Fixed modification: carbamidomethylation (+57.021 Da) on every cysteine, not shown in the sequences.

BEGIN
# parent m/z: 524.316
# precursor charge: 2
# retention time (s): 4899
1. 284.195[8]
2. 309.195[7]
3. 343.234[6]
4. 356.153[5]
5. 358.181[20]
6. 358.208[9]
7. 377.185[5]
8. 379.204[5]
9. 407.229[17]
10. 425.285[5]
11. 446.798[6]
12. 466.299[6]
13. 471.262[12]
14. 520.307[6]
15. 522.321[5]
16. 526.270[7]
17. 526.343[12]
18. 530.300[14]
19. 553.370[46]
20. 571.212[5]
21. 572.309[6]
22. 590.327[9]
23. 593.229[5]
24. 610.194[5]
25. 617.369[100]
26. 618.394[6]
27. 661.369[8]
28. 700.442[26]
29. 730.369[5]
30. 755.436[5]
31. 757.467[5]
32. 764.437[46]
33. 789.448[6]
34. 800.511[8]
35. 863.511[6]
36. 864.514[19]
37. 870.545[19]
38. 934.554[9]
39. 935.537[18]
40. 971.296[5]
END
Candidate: IAVFPIM(ox)LK
Certainty: very strong, 99%
Competing matches: none close
Calculated mass: 1046.6198 Da
Backbone bonds with an ion: 6 of 8
Ion assignments:
mz,ion
617.369,y5+
764.437,y6+
553.370,y5-CH4SO+
700.442,y6-CH4SO+
358.181,PIM(ox) internal
870.545,y8-CH4SO+
407.229,y3+
471.262,PIM(ox)L internal
934.554,y8+
284.195,b3+
863.511,y7+
520.307,y4+
343.234,y3-CH4SO+

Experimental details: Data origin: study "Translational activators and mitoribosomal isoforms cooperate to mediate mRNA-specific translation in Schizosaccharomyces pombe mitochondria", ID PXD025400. The sample is from Schizosaccharomyces pombe 927. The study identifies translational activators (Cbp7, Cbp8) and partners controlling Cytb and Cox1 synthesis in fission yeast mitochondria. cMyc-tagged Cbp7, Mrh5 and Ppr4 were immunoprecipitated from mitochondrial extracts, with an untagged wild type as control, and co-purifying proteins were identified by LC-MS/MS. Sample conditions: material: mitochondria; extract: anti-cMyc immunoprecipitate. Digestion: trypsin. Measured on timsTOF Pro.